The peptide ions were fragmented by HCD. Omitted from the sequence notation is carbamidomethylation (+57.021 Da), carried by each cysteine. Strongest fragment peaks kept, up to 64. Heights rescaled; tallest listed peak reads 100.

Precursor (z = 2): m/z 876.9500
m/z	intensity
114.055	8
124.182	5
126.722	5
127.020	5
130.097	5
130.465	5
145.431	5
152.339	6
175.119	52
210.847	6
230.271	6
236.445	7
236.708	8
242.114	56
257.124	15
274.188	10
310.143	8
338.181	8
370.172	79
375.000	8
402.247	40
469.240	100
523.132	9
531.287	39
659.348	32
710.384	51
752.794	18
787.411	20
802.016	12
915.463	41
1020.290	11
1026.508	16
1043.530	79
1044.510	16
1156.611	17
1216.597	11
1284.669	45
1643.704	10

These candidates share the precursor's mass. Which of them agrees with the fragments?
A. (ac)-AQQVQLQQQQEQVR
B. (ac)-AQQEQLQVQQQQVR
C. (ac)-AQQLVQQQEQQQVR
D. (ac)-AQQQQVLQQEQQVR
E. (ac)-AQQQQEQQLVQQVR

Answer: A ((ac)-AQQVQLQQQQEQVR).

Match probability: 0.99
Peak labels:
y1	175.119
y2	274.188
y3	402.247
y4	531.287
y5	659.348
y6	787.411
y7	915.463
y8	1043.530
y9	1156.611
y10	1284.669
b1	114.055
b2	242.114
b3	370.172
b4	469.240
b6	710.384
y8-NH3	1026.508
QQ internal	257.124